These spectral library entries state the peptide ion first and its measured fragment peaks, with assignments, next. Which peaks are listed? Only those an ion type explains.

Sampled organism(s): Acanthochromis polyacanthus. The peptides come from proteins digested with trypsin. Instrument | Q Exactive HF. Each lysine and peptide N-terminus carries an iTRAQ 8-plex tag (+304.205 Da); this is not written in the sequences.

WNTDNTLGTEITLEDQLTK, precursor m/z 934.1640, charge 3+
```text
(102.055, 12) <immonium E>
(187.144, 24) <TL-CO internal>
(197.128, 16) <TL-H2O internal>
(215.139, 38) <TL internal>
(231.098, 11) <TE internal>
(243.133, 12) <EI internal>
(244.092, 22) <DQ internal>
(270.107, 17) <GTE-H2O internal>
(288.119, 7) <GTE internal>
(305.210, 25) <intact tag>
(326.169, 14) <TEI-H2O internal>
(344.180, 11) <TEI internal>
(355.124, 9) <EDQ-H2O internal>
(373.137, 8) <EDQ internal>
(451.315, 83) <y1>
(491.289, 29) <b1>
(552.363, 100) <y2>
(605.331, 16) <b2>
(665.447, 32) <y3>
(706.374, 7) <b3>
(776.480, 17) <y4-NH3>
(793.505, 18) <y4>
(821.407, 25) <b4>
(908.535, 29) <y5>
(1018.483, 17) <b6-H2O>
(1036.496, 43) <b6>
(1131.569, 10) <b7-H2O>
(1149.581, 39) <b7>
(1206.599, 18) <b8>
(1251.709, 13) <y8>
(1289.635, 7) <b9-H2O>
(1307.651, 11) <b9>
(1436.690, 18) <b10>
(1549.774, 8) <b11>
```
Assignment confidence: 99%

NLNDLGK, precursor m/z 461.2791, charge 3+
```text
(305.209, 29) <intact tag>
(343.160, 3) <LND internal>
(391.258, 3) <a1>
(419.253, 100) <b1>
(451.315, 47) <y1>
(504.342, 5) <a2>
(508.337, 97) <y2>
(532.338, 19) <b2>
(621.417, 5) <y3>
(646.376, 9) <b3>
(736.450, 4) <y4>
(744.379, 9) <b4-NH3>
(761.404, 54) <b4>
```
Assignment confidence: 99%